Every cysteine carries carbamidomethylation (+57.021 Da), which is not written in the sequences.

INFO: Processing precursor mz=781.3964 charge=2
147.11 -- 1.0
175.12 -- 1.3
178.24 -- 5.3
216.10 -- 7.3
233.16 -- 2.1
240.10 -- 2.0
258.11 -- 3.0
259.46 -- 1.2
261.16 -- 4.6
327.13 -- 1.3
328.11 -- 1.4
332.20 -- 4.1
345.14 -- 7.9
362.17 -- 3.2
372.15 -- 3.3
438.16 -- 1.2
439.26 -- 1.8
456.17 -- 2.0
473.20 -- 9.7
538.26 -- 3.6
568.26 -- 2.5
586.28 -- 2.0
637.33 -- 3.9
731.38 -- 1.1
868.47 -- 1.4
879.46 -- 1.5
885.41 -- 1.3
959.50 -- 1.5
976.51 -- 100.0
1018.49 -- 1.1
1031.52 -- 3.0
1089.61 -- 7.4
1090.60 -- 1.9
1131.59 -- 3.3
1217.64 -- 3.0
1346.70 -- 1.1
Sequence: TNEQIPIEVAYER (very strong)
Mods: none; Chemical formula: C68H108N18O24; Precursor mass error: -0.1 ppm; Bond coverage: 8 of 12; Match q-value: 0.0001; Organism: Trichoplusia ni; Order not fixed by the main ion series: T1-N2, I7-E8, A10-E12
What each peak is:
175.12 → y1
216.10 → b2
240.10 → int EQ-H2O
258.11 → int EQ
327.13 → b3-H2O
328.11 → b3-NH3
345.14 → b3
372.15 → int NEQ
439.26 → int PIEV
456.17 → b4-NH3
473.20 → b4
538.26 → y4
586.28 → b5
637.33 → y5
879.46 → y7
959.50 → y8-NH3
976.51 → y8
1089.61 → y9
1217.64 → y10
1346.70 → y11

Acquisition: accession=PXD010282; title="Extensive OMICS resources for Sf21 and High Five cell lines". Species in the dataset: Spodoptera frugiperda and Trichoplusia ni. The sample: strain: High Five; material: cells; extract: tryptic peptides, high pH reversed-phase prefractionated; method: MaxQuant Andromeda peak list, HCD FTMS. The digest was prepared with trypsin. The peak lists were processed by MaxQuant, which moves fragments of known charge to their 1+ m/z.